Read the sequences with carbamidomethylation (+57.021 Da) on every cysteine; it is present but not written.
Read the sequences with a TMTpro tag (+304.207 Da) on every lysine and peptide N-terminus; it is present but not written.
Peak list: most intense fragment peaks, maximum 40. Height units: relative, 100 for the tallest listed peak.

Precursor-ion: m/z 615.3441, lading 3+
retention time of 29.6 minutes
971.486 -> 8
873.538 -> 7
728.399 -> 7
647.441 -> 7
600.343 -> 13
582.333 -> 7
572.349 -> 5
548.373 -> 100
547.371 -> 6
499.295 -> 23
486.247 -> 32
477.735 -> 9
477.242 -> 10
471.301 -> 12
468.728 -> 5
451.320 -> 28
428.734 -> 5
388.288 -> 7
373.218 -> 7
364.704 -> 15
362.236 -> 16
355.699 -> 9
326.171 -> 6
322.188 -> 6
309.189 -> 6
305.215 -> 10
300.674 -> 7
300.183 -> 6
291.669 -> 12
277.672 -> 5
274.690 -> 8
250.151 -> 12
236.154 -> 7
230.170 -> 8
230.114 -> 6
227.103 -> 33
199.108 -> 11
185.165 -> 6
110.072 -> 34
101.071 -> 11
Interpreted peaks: y_1 451.320 | y_2 548.373 | y_2(2+) 274.690 | y_3 647.441 | y_5 873.538 | b_1 362.236 | b_2 499.295 | b_2(2+) 250.151 | b_3 600.343 | b_3(2+) 300.674 | b_4 728.399 | b_4(2+) 364.704 | b_5(2+) 428.734 | b_6 971.486 | b_6(2+) 486.247 | b_3-H2O 582.333 | b_3-H2O(2+) 291.669 | b_4-H2O(2+) 355.699 | b_6-H2O(2+) 477.242 | b_6-NH3(2+) 477.735 | a_2 471.301 | a_3 572.349 | internal PE-CO 199.108 | internal PE 227.103 | internal TQ 230.114 | internal PEV 326.171 | imm. Q 101.071 | imm. H 110.072 | cleaved tag 305.215
Best hit: GHTQQDPEVPK [confident]
PTMs: only the fixed ones
Chemical formula: C68[13C]14H132N18[15N]4O25
Calculated monoisotopic mass: 1843.0085 Da
Mass error: +1.1 ppm
Intensity explained: 87%
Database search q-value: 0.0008
Protein: Interferon-induced 35 kDa protein (IFI35, P80217)
Order taken from the database: P7-E8

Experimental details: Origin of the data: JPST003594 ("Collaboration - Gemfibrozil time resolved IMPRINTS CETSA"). Sample species: Homo sapiens. PC3 cells treated with gemfibrozil or DMSO, heat-challenged at several temperatures, soluble proteins digested, TMT16 labelled and pooled per temperature, fractionated offline, analysed on a Q Exactive. The sample: strain: PC3; fraction: 5. Digestion protease: trypsin. Mass spectrometer Q Exactive, fragmentation HCD.